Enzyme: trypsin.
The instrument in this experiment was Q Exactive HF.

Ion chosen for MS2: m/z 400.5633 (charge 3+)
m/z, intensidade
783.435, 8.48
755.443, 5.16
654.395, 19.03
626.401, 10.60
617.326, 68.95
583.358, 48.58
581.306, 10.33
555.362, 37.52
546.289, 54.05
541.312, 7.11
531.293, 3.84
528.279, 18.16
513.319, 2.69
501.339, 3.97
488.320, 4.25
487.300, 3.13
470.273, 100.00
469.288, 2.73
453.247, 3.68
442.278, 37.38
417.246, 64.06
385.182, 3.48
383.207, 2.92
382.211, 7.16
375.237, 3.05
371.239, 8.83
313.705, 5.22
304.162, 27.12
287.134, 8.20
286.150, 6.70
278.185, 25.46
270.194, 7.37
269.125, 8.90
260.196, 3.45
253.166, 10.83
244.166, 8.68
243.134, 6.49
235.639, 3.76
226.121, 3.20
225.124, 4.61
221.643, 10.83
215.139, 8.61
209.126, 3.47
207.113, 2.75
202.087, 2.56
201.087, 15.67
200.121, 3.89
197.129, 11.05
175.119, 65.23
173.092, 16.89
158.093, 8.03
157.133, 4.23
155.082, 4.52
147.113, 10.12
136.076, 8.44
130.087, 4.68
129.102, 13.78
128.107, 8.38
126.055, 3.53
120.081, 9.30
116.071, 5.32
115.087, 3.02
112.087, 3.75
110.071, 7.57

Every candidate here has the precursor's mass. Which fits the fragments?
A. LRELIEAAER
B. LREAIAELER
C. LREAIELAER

B, which is LREAIAELER. Matched ions (b and y): 4 for A, 13 for B and 8 for C.

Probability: 0.99
Interpreted peaks: y1 = 175.119 | y2 = 304.162 | y3 = 417.246 | y3 2+ = 209.126 | y4 = 546.289 | y5 = 617.326 | b2 = 270.194 | b3 2+ = 200.121 | b4 = 470.273 | b4 2+ = 235.639 | b5 = 583.358 | b6 = 654.395 | b7 = 783.435 | y1-NH3 = 158.093 | y2-H2O = 286.150 | y2-NH3 = 287.134 | y4-H2O = 528.279 | b2-NH3 = 253.166 | b3-NH3 = 382.211 | b4-NH3 = 453.247 | a3 = 371.239 | a4 = 442.278 | a5 = 555.362 | a6 = 626.401 | a7 = 755.443 | int. EA-CO = 173.092 | int. EA = 201.087 | int. EL-CO = 215.139 | int. EL-H2O = 225.124 | int. EL = 243.134 | Imm-R-NH3 = 112.087